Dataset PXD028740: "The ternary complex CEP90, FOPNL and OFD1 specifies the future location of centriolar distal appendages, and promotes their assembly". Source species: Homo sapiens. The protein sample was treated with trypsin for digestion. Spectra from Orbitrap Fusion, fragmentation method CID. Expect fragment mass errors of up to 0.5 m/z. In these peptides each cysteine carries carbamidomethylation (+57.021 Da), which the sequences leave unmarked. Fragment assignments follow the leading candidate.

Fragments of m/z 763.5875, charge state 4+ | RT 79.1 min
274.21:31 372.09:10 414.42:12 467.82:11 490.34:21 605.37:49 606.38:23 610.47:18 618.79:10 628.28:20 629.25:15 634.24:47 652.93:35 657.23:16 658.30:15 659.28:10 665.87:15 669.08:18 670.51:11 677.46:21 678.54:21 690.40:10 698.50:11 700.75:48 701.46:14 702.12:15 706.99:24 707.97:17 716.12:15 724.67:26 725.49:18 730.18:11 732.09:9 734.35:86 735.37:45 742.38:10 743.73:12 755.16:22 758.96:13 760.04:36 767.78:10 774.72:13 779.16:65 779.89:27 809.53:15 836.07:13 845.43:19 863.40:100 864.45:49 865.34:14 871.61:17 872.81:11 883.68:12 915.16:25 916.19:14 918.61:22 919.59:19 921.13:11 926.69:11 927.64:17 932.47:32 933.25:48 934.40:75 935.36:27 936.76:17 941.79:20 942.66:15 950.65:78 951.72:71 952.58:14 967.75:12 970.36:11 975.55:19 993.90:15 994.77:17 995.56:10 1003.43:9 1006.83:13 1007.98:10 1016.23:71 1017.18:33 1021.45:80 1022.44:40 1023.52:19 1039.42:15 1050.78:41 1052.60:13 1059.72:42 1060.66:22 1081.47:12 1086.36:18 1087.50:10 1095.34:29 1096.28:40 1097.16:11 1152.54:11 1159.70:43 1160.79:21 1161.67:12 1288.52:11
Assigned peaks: y2+ (274.21), b4+ (372.09), y4+ (490.34), y5+ (605.37), y5+ 13C (606.38), b18+++ (634.24), y6+ (734.35), y6+ 13C (735.37), y7-H2O+ or y23+++ (845.43), y7+ (863.40), y7+ 13C (864.45), b16++ (871.61), b17++ (915.16), y25+++ (932.47), y8+ (934.40), y8+ 13C (935.36), b18++ (950.65), y9-H2O+ (1003.43), b19++ (1016.23), y9+ (1021.45), y9+ 13C (1022.44), b20++ (1059.72), y10+ (1152.54), b22++ (1159.70), b12+ (1288.52)
Best hit: AGQDM[Oxidation]GLEHGFEKPLDSAMSAEEDTDVR
Confidence: 0.95
Could also be: -
Calculated mass: 3050.3233 Da | Error: -0.8 ppm | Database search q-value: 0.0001 | Source protein: M-phase phosphoprotein 8 (MPHOSPH8, Q99549) | Neutral mass: 3050.321 Da | Residues whose order the peaks leave open: A1-Q3, M5-E12, K13-D16, T25-D26, V27-R28